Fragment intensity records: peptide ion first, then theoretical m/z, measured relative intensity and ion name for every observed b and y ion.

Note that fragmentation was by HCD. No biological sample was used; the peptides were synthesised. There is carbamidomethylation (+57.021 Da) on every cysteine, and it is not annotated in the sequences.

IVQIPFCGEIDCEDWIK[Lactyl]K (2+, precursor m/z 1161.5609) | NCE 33
147.113 4 y1
213.160 32 b2
341.218 100 b3
347.229 24 y2
454.302 5 b4
460.313 6 y3
646.392 9 y4
761.419 4 y5
890.462 4 y6

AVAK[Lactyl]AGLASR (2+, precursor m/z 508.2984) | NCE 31
171.113 54 b2
175.119 10 y1
242.150 10 b3
252.150 1 y5++
262.151 5 y2
333.188 8 y3
342.208 2 b7++
387.727 11 y7++
423.246 8 y8++
442.266 8 b4
446.272 6 y4
472.780 4 y9++
503.294 54 y5
513.303 4 b5
570.325 1 b6
574.331 100 y6
683.409 1 b7
754.446 1 b8
774.447 28 y7
845.484 65 y8
944.552 1 y9

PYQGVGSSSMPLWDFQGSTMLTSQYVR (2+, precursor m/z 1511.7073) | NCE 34
175.119 44 y1
261.123 45 b2
389.182 100 b3
437.251 13 y3
446.203 71 b4
545.272 31 b5
565.309 12 y4
652.341 34 y5
689.325 11 b7
753.389 42 y6
866.473 33 y7
997.514 22 y8
1098.561 22 y9
1242.615 67 y11
1370.673 27 y12
1517.742 50 y13
1632.769 35 y14
1818.848 23 y15

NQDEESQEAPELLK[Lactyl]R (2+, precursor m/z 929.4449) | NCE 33
175.119 25 y1
243.109 33 b2
358.136 19 b3
375.235 10 y2
487.178 10 b4
488.319 13 y3
601.403 13 y4
616.221 4 b5
703.253 5 b6
827.499 100 y6
898.536 53 y7
1027.578 36 y8
1155.637 25 y9
1242.669 47 y10
1371.711 27 y11
1500.754 17 y12
1615.781 24 y13

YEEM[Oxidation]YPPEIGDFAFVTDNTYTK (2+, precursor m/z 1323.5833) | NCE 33
147.113 33 y1
293.113 100 b2
411.224 45 y3
422.156 55 b3
626.314 66 y5
842.389 78 y7
957.960 45 y17++
1088.526 62 y9
1478.680 72 y13

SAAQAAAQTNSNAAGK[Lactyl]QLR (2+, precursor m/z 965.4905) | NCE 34
159.076 19 b2
175.119 20 y1
230.114 24 b3
288.203 9 y2
358.172 15 b4
416.262 22 y3
429.209 33 b5
500.246 20 b6
571.283 13 b7
673.399 35 y5
699.342 4 b8
744.436 31 y6
815.473 24 y7
929.516 16 y8
1016.548 39 y9
1130.591 57 y10
1231.639 94 y11
1359.698 82 y12
1430.735 100 y13
1501.772 60 y14
1572.809 30 y15

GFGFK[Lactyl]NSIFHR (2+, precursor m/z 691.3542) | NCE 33
175.119 60 y1
205.097 30 b2
262.119 34 b3
312.178 34 y2
409.187 3 b4
459.246 50 y3
462.235 6 b8++
487.264 10 y7++
560.799 7 y8++
572.330 16 y4
589.309 9 y9++
609.303 6 b5
659.362 49 y5
662.844 4 y10++
773.405 100 y6
973.521 69 y7
1120.590 15 y8
1177.611 36 y9

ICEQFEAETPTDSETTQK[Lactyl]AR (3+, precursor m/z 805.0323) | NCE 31
175.119 100 y1
246.156 13 y2
446.272 13 y3
531.223 8 b4
653.318 32 y11++
675.378 32 y5
703.842 14 y12++
768.363 13 y13++
776.426 53 y6
807.334 4 b6
868.403 18 y15++
905.469 26 y7
992.501 21 y8
1107.528 25 y9
1119.989 1 b19++
1208.575 20 y10
1305.628 32 y11
1306.562 6 b11
1406.676 2 y12
1882.866 1 y16

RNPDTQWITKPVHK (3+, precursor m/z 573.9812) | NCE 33
147.113 21 y1
242.119 3 b4++
271.151 9 b2
284.172 25 y2
292.643 5 b5++
355.221 6 y6++
356.672 3 b6++
383.240 2 y3
411.763 4 y7++
449.712 8 b7++
480.293 57 y4
483.231 33 b4
504.803 3 y8++
556.778 5 b9++
584.279 17 b5
608.388 13 y5
669.352 3 b11++
709.436 49 y6
712.337 100 b6
787.415 17 b13++
822.520 28 y7
898.417 47 b7
1008.599 16 y8
1011.501 11 b8
1112.548 10 b9
1240.643 7 b10

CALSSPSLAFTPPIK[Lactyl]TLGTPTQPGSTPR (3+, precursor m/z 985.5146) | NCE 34
175.119 27 y1
272.172 17 y2
373.219 4 y3
470.746 11 y9++
614.326 66 y6
742.384 8 y7
843.432 8 y8
910.499 22 y17++
940.485 100 y9
1041.532 16 y10
1098.554 74 y11
1211.638 20 y12
1312.686 28 y13
1342.186 21 b26++
1512.802 22 y14

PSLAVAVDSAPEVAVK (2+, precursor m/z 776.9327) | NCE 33
147.113 12 y1
185.092 30 b2
246.181 7 y2
298.176 57 b3
317.218 13 y3
369.213 100 b4
416.287 15 y4
468.282 30 b5
539.319 25 b6
545.329 2 y5
638.387 6 b7
642.382 65 y6
713.419 11 y7
753.414 3 b8
800.451 27 y8
911.483 5 b10
915.478 51 y9
1014.547 51 y10
1085.584 95 y11
1137.579 5 b12
1184.652 39 y12
1236.647 1 b13
1255.689 24 y13
1368.773 5 y14
1455.805 4 y15

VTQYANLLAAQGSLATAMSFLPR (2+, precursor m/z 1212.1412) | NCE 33
175.119 77 y1
201.123 8 b2
272.172 9 y2
329.182 12 b3
492.245 48 b4
677.325 69 b6
1106.603 100 y10
1230.648 15 b12